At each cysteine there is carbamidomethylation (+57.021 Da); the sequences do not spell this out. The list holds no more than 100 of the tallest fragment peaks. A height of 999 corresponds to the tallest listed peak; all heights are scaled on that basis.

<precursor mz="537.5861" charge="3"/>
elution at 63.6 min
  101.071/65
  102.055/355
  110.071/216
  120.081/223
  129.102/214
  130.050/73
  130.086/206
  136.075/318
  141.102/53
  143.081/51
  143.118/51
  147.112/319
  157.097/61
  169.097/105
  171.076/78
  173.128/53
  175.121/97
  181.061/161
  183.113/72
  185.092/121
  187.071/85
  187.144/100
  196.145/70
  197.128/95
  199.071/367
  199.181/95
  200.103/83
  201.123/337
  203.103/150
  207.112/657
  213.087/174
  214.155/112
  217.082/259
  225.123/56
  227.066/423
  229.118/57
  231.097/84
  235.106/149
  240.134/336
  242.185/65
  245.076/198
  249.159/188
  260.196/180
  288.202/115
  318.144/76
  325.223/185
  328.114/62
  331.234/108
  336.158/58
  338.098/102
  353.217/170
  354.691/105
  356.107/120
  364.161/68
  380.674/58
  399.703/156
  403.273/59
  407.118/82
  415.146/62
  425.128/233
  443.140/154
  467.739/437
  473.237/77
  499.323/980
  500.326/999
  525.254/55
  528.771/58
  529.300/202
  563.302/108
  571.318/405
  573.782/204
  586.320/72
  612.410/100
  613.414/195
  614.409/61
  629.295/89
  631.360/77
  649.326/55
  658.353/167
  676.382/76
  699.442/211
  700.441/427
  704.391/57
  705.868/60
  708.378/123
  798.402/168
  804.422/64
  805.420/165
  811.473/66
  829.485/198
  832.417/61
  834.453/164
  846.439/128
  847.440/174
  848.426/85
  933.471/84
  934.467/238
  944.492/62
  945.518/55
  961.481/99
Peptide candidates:
1) SFTEPDPEHPGELR | 99%
Modifications: none; Calculated monoisotopic mass: 1609.7372 Da; Matched intensity: 22%; Backbone bonds with an ion: 9 of 13; Specificity: one end was not made by the enzyme; Order not shown by the fragments: S1-F2, P7-E8, P10-E12
Labelled peaks:
* 102.055 = imm(E)
* 110.071 = imm(H)
* 120.081 = imm(F)
* 175.121 = y1
* 207.112 = a2
* 235.106 = b2
* 288.202 = y2
* 318.144 = b3-H2O
* 336.158 = b3
* 354.691 = y6++
* 467.739 = y8++
* 525.254 = y9++
* 571.318 = y5
* 573.782 = y10++
* 629.295 = y11-H2O++
* 708.378 = y6
* 934.467 = y8

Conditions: Protease for the digest: trypsin. Fragmentation was done with HCD.